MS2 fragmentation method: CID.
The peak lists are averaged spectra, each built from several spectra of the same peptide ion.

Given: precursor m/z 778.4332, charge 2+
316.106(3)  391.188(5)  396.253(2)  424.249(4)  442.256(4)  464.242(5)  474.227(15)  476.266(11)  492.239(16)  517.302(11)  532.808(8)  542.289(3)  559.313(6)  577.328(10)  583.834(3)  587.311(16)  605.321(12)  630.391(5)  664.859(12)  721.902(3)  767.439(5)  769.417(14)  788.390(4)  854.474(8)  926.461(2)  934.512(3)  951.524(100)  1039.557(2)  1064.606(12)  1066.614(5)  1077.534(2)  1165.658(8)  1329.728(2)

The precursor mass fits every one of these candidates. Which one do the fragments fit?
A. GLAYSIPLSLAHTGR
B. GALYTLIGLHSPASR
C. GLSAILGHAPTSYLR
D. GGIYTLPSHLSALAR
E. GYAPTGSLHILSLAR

D, i.e. GGIYTLPSHLSALAR.

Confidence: 99%
What each peak is: 951.524: y9; 587.311: b6-H2O; 492.239: b5; 474.227: b5-H2O; 769.417: precursor-H2O++; 1064.606: y10; 664.859: y12++; 605.321: b6; 476.266: y9++; 517.302: y5; 577.328: a6; 1165.658: y11; 854.474: y8; 532.808: y10++; 630.391: y6; 767.439: y7; 391.188: b4; 464.242: a5; 926.461: b9